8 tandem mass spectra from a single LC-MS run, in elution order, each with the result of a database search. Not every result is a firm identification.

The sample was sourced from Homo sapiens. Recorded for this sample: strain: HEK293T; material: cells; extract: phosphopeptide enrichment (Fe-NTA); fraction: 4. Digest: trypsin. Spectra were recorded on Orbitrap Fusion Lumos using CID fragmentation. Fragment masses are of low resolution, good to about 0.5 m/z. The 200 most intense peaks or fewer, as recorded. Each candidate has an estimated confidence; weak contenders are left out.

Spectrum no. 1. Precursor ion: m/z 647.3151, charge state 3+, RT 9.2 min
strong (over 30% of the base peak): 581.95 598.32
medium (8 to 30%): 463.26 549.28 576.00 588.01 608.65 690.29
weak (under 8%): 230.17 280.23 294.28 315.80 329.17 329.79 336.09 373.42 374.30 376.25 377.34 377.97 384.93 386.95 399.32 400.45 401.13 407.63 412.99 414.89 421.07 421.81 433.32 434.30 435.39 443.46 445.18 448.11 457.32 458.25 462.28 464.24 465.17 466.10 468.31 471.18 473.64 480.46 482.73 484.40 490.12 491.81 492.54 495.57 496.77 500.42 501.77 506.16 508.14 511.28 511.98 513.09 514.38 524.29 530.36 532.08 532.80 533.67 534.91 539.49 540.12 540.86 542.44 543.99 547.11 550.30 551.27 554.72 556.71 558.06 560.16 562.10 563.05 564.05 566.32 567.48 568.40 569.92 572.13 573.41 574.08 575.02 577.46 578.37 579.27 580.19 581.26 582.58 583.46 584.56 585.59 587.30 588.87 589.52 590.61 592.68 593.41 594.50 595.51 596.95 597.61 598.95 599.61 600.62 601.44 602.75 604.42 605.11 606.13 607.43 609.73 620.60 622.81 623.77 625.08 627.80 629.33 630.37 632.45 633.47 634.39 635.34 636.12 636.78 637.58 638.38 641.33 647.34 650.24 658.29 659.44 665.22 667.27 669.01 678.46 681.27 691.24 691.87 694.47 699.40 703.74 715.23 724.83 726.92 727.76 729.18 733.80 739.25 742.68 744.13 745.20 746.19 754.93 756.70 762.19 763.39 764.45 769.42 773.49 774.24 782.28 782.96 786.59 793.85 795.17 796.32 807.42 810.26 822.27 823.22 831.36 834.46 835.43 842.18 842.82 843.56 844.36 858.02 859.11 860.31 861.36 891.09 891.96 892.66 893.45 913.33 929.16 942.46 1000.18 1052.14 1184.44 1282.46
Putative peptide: (tmt)-K(tmt)APSAS(ph)DS(ph)DSK(tmt)
Confidence: 0.80
Lower-ranked matches: (tmt)-K(tmt)APS(ph)ASDS(ph)DSK(tmt), 0.15
Fragment assignments (first sequence): y2 = 463.26; y3 = 578.37; y5 = 860.31; b2^2 = 329.79; b5^2 = 457.32; b7^2 = 598.32; b9^2 = 739.25; b6-H3PO4^2 = 491.81; b7-H3PO4^2 = 549.28; b7-H2O^2 = 589.52; b9-H3PO4^2 = 690.29; y2 M+1 = 464.24; y3 M+1 = 579.27; y5 M+1 = 861.36

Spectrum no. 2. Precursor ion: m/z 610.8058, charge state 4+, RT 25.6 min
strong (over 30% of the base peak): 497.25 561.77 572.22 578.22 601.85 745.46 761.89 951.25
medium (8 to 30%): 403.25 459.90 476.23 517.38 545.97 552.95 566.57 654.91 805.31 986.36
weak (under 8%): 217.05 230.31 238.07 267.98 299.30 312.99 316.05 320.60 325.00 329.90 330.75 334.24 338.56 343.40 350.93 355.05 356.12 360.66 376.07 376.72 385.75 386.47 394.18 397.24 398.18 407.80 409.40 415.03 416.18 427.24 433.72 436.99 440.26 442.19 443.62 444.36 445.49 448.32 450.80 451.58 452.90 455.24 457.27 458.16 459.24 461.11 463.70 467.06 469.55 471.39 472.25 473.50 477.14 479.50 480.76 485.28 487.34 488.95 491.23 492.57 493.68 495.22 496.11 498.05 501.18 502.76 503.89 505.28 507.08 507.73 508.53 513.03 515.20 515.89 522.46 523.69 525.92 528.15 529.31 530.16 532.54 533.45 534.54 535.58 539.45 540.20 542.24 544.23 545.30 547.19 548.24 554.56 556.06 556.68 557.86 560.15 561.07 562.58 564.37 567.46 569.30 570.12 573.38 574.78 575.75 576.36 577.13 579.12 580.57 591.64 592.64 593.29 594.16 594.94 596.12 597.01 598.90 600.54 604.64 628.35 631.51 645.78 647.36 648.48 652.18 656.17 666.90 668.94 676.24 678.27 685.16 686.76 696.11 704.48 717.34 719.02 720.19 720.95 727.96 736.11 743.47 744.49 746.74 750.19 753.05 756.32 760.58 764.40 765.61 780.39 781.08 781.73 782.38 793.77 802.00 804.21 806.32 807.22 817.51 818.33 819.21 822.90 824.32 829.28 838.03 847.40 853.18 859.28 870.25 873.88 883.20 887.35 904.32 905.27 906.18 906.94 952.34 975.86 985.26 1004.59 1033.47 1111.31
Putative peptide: (tmt)-SGSSQELDVK(tmt)PSAS(ph)PQER
Confidence: 0.98
Matched intensity: 30% | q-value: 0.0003 | Order not shown by the fragments: S1-Q5, P11-A13, P15-R18
Fragment assignments: y4 = 529.31; y5 = 696.11; y8 = 951.25; y8^2 = 476.23; y9^2 = 654.91; y11^2 = 761.89; y12^3 = 545.97; b5 = 676.24; b6 = 805.31; b6^2 = 403.25; b7^2 = 459.90; b8 = 1033.47; b8^2 = 517.38; b9^2 = 566.57; b10^2 = 745.46; b6 M+1 = 806.32; y8 M+1 = 952.34

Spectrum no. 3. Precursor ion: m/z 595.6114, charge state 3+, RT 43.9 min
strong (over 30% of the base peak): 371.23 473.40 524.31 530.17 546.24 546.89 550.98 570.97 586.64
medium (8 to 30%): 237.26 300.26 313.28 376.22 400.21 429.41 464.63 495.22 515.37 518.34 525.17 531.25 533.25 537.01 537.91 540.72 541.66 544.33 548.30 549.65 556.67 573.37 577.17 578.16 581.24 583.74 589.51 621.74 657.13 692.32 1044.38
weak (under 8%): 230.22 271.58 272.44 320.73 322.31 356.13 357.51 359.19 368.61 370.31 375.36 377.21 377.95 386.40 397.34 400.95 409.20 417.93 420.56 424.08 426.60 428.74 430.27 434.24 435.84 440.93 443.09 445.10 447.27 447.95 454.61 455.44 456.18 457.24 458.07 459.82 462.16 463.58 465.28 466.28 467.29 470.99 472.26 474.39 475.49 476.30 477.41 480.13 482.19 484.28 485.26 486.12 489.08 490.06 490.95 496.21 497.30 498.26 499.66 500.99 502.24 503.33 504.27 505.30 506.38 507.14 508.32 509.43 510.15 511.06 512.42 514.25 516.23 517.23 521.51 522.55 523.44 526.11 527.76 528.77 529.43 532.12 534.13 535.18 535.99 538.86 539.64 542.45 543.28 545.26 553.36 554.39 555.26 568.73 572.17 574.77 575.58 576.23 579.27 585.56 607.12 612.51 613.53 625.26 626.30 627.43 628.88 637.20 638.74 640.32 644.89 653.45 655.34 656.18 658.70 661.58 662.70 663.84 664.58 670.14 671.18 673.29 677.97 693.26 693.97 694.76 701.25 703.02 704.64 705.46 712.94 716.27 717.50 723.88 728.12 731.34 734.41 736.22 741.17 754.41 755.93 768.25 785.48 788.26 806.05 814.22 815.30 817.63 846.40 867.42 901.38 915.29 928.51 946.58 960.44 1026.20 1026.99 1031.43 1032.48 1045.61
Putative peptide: (tmt)-GLNS(ph)SFETS(ph)PK(tmt)
Confidence: 0.55
Lower-ranked matches: (tmt)-GLNSS(ph)FETS(ph)PK(tmt), 0.45
Fragment assignments (first sequence): y1 = 376.22; y2 = 473.40; y2^2 = 237.26; y3 = 640.32; y4^2 = 371.23; b2 = 400.21; b7 = 1044.38; b8^2 = 573.37; b9^2 = 657.13; b8-H3PO4^2 = 524.31; y1 M+1 = 377.21; y2 M+1 = 474.39

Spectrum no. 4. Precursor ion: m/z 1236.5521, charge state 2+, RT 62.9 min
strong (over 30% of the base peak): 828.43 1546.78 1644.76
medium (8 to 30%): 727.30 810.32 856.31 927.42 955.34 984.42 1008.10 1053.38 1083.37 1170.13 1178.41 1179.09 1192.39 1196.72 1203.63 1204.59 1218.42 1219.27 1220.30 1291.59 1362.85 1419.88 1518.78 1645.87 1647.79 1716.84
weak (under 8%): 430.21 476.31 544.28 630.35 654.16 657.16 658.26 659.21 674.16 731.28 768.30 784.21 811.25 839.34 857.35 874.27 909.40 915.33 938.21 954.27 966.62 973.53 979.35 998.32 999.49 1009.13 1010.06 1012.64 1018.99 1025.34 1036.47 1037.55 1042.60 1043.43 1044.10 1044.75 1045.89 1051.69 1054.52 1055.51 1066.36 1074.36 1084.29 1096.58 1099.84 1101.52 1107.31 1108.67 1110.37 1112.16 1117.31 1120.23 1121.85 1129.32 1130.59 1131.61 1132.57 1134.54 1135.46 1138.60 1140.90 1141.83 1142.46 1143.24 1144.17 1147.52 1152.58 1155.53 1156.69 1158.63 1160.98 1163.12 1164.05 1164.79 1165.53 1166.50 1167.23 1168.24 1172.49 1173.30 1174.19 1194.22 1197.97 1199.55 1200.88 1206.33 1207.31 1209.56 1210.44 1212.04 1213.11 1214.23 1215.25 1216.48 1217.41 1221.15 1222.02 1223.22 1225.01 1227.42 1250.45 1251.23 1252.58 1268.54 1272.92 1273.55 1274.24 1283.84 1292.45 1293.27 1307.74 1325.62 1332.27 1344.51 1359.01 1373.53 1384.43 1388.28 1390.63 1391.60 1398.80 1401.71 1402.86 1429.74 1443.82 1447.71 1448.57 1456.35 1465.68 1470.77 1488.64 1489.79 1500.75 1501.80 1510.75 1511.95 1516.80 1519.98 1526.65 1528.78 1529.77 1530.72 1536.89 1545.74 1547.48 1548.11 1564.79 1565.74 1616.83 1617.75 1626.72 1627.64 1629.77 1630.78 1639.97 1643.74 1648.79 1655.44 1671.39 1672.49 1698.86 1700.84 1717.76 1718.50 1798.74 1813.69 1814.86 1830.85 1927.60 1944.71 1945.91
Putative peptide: (tmt)-AENNS(ph)EVGASGYGVPGPTWDR
Confidence: 0.99
Matched intensity: 48% | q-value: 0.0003 | Order not shown by the fragments: A1-E2, G16-R21
Fragment assignments: y6 = 731.28; y7 = 828.43; y8 = 927.42; y9 = 984.42; y10 = 1147.52; y11 = 1204.59; y12 = 1291.59; y13 = 1362.85; y15 = 1518.78; y16 = 1647.79; y17 = 1814.86; b2 = 430.21; b3 = 544.28; b4 = 658.26; b7 = 1053.38; b12 = 1488.64; b13 = 1545.74; b14 = 1644.76; y7-H2O = 810.32; y10-NH3 = 1130.59; y12-H2O = 1273.55; y14-H2O = 1401.71; y15-H2O = 1500.75; y16-H2O = 1629.77; y17-H3PO4 = 1716.84; y18-H3PO4 = 1830.85; b5-H3PO4 = 727.30; b6-H3PO4 = 856.31; b7-H3PO4 = 955.34; b8-H3PO4 = 1012.64; b10-H2O = 1250.45; b12-H3PO4 = 1390.63; b13-H3PO4 = 1447.71; b14-H3PO4 = 1546.78; b14-H2O = 1626.72; b14-NH3 = 1627.64; b15-H3PO4 = 1643.74; b16-H3PO4 = 1700.84; b4 M+1 = 659.21; b6-H3PO4 M+1 = 857.35; b7 M+1 = 1054.52; y10-NH3 M+1 = 1131.61; y12 M+1 = 1292.45; b12-H3PO4 M+1 = 1391.60; y14-H2O M+1 = 1402.86; b13-H3PO4 M+1 = 1448.57; b12 M+1 = 1489.79; y15-H2O M+1 = 1501.80; b14 M+1 = 1645.87; y16 M+1 = 1648.79; y17-H3PO4 M+1 = 1717.76

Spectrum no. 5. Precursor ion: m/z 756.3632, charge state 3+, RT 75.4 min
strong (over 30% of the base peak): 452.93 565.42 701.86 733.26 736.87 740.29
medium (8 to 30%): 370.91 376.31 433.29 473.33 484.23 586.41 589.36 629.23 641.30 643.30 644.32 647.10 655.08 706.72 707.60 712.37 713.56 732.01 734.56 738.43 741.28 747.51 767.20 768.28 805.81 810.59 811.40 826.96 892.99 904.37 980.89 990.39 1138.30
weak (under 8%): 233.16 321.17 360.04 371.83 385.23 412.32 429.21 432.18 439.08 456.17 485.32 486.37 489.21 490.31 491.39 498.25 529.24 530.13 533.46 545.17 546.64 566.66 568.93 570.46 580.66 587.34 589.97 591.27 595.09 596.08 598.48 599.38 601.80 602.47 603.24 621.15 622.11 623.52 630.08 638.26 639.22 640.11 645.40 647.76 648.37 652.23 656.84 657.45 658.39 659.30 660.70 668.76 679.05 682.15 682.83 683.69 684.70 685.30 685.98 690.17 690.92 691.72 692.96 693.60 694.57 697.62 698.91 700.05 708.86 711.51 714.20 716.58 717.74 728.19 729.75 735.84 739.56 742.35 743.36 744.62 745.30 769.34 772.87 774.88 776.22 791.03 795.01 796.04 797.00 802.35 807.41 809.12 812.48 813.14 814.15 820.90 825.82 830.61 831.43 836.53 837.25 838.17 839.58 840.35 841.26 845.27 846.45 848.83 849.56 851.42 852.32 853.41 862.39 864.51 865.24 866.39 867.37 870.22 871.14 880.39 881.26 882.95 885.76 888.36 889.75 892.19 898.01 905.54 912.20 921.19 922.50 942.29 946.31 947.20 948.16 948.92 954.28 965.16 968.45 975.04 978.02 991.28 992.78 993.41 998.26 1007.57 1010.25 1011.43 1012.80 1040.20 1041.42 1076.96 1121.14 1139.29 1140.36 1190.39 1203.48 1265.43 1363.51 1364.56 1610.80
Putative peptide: (ac)-MNPVYS(ph)PVQPGAPYGNPK(tmt)
Confidence: 0.98
Matched intensity: 21% | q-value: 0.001 | Order not shown by the fragments: M1-N2, P3-V4, Y5-Q9, P10-A12, Y14-N16
Fragment assignments: y1 = 376.31; y2 = 473.33; y5 = 807.41; y6 = 904.37; y6^2 = 452.93; y9^2 = 565.42; y16^2 = 990.39; b4 = 484.23; b9 = 1138.30; b12 = 1363.51; b5-H2O or y10^2 = 629.23; b5 or b11^2 = 647.10; b4 M+1 = 485.32; y6 M+1 = 905.54; b9 M+1 = 1139.29; b12 M+1 = 1364.56

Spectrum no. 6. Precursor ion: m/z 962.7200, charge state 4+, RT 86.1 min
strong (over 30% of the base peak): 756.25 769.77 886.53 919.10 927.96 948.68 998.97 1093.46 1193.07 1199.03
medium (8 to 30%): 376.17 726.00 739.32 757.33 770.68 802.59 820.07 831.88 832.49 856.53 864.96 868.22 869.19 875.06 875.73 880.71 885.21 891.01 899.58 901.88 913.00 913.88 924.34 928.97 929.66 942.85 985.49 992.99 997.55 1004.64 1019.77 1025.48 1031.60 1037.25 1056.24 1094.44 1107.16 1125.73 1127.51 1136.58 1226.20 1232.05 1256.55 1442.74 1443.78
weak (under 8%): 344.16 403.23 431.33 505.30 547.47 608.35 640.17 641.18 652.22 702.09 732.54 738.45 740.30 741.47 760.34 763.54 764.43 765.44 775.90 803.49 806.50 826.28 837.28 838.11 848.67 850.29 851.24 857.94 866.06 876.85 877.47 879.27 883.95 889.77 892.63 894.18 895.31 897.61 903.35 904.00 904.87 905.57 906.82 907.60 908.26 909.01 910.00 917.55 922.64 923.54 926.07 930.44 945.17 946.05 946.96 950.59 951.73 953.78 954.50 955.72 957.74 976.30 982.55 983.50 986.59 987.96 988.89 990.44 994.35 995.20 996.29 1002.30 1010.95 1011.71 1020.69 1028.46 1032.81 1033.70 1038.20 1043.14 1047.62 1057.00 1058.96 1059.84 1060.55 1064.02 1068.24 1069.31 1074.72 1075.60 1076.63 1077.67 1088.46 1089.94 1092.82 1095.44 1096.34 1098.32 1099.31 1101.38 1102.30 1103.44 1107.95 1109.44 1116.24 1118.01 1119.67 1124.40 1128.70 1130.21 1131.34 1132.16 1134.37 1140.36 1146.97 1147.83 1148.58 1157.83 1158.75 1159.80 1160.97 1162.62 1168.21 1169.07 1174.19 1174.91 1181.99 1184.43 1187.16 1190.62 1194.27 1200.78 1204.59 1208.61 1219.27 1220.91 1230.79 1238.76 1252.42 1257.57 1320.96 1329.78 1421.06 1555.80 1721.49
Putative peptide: (tmt)-NSPLDELEEGEIRS(ph)DSETSK(tmt)PQESFEK(tmt)
Confidence: 0.98
Matched intensity: 39% | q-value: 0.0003 | Order not shown by the fragments: S2-D5, L7-E8, G10-E11, I12-R13, S16-E17, T18-S19, P21-E23
Fragment assignments: y1 = 376.17; y2 = 505.30; y3 = 652.22; y4 = 739.32; y7 = 1093.46; y8^2 = 726.00; y10^2 = 820.07; y12^2 = 927.96; y13^2 = 985.49; y18^3 = 864.96; b1 = 344.16; b5 = 756.25; b6 = 885.21; b8 = 1127.51; b9 = 1256.55; b11 = 1442.74; b13^2 = 856.53; b15^2 = 997.55; y22-H3PO4^3 = 998.97; b14-H3PO4^2 = 891.01; b15-H3PO4^2 = 948.68; b18-H3PO4^2 = 1107.16; b20-H3PO4^3 = 886.53; y5 or b6-NH3 = 868.22; b20^3 or b21-H3PO4^3 = 919.10; b23^3 or y23-H3PO4^3 = 1037.25; y4 M+1 = 740.30; b5 M+1 = 757.33; y7 M+1 = 1094.44; b8 M+1 = 1128.70; b9 M+1 = 1257.57; b11 M+1 = 1443.78

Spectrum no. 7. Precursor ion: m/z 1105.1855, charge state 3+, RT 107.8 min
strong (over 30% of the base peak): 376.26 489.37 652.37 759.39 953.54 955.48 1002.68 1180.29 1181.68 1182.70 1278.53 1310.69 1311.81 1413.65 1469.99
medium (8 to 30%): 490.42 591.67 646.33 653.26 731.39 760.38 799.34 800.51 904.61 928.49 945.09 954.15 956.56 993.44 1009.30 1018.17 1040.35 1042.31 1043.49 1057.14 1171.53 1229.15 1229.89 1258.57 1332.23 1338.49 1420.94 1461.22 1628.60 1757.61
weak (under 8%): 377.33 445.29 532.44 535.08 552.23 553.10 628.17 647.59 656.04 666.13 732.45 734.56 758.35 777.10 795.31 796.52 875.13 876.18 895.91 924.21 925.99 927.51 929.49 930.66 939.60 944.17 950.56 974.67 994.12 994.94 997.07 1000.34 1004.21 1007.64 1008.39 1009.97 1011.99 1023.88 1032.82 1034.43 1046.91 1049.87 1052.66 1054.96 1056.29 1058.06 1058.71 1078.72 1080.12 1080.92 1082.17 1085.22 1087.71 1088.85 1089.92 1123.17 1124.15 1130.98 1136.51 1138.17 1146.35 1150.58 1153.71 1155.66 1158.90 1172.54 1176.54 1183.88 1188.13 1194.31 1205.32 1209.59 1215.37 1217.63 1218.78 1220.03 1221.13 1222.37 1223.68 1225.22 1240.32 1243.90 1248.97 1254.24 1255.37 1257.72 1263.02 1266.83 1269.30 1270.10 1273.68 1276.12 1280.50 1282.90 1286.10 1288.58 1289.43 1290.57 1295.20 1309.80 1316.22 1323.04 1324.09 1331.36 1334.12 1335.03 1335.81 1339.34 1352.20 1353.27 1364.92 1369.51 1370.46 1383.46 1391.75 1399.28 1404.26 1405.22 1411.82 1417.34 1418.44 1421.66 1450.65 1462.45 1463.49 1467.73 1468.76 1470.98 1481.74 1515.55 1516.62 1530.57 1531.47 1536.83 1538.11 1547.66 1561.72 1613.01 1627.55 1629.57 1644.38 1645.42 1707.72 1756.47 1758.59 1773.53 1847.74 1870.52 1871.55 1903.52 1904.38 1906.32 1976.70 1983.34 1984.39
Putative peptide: (tmt)-NTSNIPVILEPET(ph)EES(ph)ENEFYIK(tmt)
Confidence: 0.99
Matched intensity: 56% | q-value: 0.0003 | Order not shown by the fragments: N1-T2, S3-N4, T13-E15, E17-N18, E19-F20
Fragment assignments: y1 = 376.26; y2 = 489.37; y3 = 652.37; y5 = 928.49; y7 = 1171.53; y8 = 1338.49; y12^2 = 954.15; y13^2 = 1002.68; y16^2 = 1180.29; y17^2 = 1229.89; y18^2 = 1278.53; b2 = 445.29; b4 = 646.33; b5 = 759.39; b7 = 955.48; b9 = 1181.68; b10 = 1310.69; b12 = 1536.83; b22^2 = 1469.99; y13-H2O^2 = 993.44; y14-H3PO4^2 = 1018.17; y18-H3PO4^2 = 1229.15; b22-H3PO4^2 = 1420.94; a5 = 731.39; y4 or y10^2 = 799.34; y1 M+1 = 377.33; y2 M+1 = 490.42; y3 M+1 = 653.26; b5 M+1 = 760.38; y5 M+1 = 929.49; b7 M+1 = 956.56; y7 M+1 = 1172.54; b9 M+1 = 1182.70; b10 M+1 = 1311.81; y8 M+1 = 1339.34

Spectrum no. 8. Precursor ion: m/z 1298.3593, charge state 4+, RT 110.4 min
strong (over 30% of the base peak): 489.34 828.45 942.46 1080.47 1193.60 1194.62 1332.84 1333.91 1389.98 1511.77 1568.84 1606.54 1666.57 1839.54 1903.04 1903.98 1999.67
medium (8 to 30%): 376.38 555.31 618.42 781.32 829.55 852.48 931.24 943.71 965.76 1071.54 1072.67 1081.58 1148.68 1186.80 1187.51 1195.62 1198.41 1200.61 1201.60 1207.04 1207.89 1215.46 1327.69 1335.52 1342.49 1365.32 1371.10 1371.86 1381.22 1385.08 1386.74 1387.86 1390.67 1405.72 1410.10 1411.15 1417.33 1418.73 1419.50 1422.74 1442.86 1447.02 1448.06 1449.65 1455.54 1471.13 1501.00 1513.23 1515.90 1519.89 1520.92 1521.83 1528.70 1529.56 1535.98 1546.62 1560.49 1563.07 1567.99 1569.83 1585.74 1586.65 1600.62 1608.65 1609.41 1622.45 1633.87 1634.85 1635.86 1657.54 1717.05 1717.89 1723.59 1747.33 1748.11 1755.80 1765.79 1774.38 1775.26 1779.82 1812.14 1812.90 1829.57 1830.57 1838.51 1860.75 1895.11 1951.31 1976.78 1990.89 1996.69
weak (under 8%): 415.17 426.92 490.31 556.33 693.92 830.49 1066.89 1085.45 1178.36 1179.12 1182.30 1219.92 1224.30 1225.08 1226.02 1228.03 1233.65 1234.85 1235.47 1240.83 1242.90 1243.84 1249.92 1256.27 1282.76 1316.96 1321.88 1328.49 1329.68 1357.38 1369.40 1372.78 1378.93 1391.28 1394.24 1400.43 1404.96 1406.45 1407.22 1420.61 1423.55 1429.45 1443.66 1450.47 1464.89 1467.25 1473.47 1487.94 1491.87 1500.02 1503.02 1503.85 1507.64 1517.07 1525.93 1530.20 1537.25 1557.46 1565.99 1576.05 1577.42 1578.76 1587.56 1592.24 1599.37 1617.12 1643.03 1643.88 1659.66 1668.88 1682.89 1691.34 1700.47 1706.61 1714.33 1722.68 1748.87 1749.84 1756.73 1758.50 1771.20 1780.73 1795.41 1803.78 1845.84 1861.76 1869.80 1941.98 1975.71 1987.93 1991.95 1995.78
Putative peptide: (tmt)-VPEPEALDLPDDLNLDSEDK(tmt)NGGEDT(ph)DNEEGEEENPLEIK(tmt)
Confidence: 0.80
Lower-ranked matches: (tmt)-VPEPEALDLPDDLNLDS(ph)EDK(tmt)NGGEDTDNEEGEEENPLEIK(tmt), 0.20
Fragment assignments (first sequence): y2 = 489.34; y3 = 618.42; y5 = 828.45; y6 = 942.46; y7 = 1071.54; y8 = 1200.61; y10 = 1386.74; y19^2 = 1207.04; y21^2 = 1442.86; y24^2 = 1608.65; y27^3 = 1186.80; y30^2 = 1951.31; y31^2 = 1999.67; b3 = 555.31; b5 = 781.32; b6 = 852.48; b8 = 1080.47; b9 = 1193.60; b11 = 1405.72; b13 = 1633.87; b20^2 = 1332.84; b21^2 = 1389.98; b25^2 = 1568.84; b27^2 = 1717.05; b29^2 = 1838.51; b30^2 = 1903.04; b32^2 = 1995.78; y34^3 or b23^2 = 1447.02; y2 M+1 = 490.31; b3 M+1 = 556.33; y5 M+1 = 829.55; b8 M+1 = 1081.58; b9 M+1 = 1194.62; y8 M+1 = 1201.60; y10 M+1 = 1387.86; b13 M+1 = 1634.85